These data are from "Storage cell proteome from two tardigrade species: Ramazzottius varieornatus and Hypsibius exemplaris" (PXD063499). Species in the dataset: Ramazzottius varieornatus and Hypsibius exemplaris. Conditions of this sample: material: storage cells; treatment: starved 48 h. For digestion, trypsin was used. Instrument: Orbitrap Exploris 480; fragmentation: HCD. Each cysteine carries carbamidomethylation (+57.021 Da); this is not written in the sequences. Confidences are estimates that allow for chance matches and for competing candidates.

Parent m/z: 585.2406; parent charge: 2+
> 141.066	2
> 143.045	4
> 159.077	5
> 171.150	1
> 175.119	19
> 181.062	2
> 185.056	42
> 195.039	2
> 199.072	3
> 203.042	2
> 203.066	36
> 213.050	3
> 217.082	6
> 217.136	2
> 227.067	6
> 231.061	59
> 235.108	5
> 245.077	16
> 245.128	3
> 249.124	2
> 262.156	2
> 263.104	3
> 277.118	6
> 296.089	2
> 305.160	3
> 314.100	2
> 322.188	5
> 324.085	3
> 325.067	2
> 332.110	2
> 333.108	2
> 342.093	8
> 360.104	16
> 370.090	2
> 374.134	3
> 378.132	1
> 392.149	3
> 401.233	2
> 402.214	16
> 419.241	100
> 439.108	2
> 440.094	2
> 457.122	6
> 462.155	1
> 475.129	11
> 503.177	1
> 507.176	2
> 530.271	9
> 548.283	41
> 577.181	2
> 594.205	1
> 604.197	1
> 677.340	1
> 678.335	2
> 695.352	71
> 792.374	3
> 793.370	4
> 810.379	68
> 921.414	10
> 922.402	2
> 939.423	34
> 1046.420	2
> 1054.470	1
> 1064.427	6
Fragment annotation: y1 +R (175.119), y2 +F (322.188), y3 +P (419.241), y4 +E (548.283), y5 +F (695.352), y6 +D (810.379), y7 +E (939.423), b2 +DD (231.061), b3 +E (360.104), b4 +D (475.129), y2-NH3 (305.160), y3-H2O (401.233), y3-NH3 (402.214), y4-H2O (530.271), y5-H2O (677.340), y6-H2O (792.374), y7-H2O (921.414), y7-NH3 (922.402), b2-H2O (213.050), b3-H2O (342.093), b4-H2O (457.122), a2 (203.066), a3 (332.110), DE-CO internal (217.082), PF-CO internal (217.136), DE-H2O internal (227.067), DF-CO internal (235.108), DE internal (245.077), PF internal (245.128), FE-CO internal (249.124), DF internal (263.104), FE internal (277.118), EDF-H2O internal (374.134), EDF internal (392.149), DEDF internal (507.176)
Proposed peptide: DDEDFEPFR
Posterior probability: 0.99
Runners-up: none in contention
Modified residues: none | Molecular formula: C51H68N12O20 | Backbone bonds with an ion: 7 of 8 | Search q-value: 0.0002 | Order not fixed by the main ion series: none